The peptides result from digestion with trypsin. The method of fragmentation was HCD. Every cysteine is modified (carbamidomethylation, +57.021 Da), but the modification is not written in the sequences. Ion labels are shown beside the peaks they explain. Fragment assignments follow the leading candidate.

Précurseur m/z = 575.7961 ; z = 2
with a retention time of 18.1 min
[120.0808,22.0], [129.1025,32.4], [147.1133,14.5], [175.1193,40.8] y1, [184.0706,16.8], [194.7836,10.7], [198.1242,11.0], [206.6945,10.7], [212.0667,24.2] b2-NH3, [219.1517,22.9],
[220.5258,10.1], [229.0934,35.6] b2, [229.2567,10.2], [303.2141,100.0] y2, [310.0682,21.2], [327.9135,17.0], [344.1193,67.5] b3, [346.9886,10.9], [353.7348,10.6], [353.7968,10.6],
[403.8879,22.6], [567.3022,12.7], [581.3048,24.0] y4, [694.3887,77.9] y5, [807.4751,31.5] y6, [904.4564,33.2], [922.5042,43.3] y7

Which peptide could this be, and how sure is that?
  NNDIIYDKR, confident, 99%

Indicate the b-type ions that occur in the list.
b2 and b3.

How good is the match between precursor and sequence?
The computed m/z is 575.7962; the error is therefore -0.2 ppm.